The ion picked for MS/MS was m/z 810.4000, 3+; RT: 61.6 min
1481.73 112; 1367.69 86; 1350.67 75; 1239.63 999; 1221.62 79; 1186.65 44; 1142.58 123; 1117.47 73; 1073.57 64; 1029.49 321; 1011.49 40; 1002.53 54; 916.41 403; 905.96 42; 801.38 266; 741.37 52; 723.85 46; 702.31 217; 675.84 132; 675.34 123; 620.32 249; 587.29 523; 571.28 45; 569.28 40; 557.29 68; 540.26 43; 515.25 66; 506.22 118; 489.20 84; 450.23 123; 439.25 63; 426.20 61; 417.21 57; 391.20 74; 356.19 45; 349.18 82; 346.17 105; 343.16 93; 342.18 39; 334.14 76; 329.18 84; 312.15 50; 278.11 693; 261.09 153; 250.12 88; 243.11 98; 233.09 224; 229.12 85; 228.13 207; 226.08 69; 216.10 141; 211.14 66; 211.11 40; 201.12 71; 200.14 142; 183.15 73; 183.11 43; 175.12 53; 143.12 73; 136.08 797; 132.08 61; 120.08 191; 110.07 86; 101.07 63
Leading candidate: YNLDLTN(deam)LNQPLLDVDHTSSR
Certainty: 98%
Modifications: deamidation on N7
Molecular formula: C104H165N29O38
Calculated mass: 2428.1870 Da
Error: -3.6 ppm
Bonds covered: 15 of 20
From protein: Endoribonuclease Dicer (DICER1, Q9UPY3)
Position in protein: 976-996
Observed mass: 2428.178 Da
Labelled peaks: 101.07 -> imm Q; 110.07 -> imm H; 136.08 -> imm Y; 175.12 -> y1; 183.15 -> internal PL-CO; 200.14 -> internal NL-CO; 201.12 -> internal LD-CO; 211.14 -> internal PL; 228.13 -> internal NL; 229.12 -> internal LD; 243.11 -> internal NQ; 250.12 -> a2; 261.09 -> b2-NH3; 278.11 -> b2; 343.16 -> internal NLD; 349.18 -> y3; 356.19 -> internal LNQ; 391.20 -> b3; 439.25 -> internal PLLD; 450.23 -> y4; 489.20 -> b4-NH3; 506.22 -> b4; 515.25 -> y9++; 569.28 -> y5-H2O; 587.29 -> y5; 620.32 -> y11++; 675.34 -> y12-H2O++; 675.84 -> y12-NH3++; 702.31 -> y6; 741.37 -> y13++; 801.38 -> y7; 916.41 -> y8; 1029.49 -> y9; 1142.58 -> y10; 1221.62 -> y11-H2O; 1239.63 -> y11; 1350.67 -> y12-NH3; 1367.69 -> y12; 1481.73 -> y13

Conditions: The origin of the sample is Homo sapiens. The enzyme used for digestion was trypsin. MS/MS fragmentation: HCD.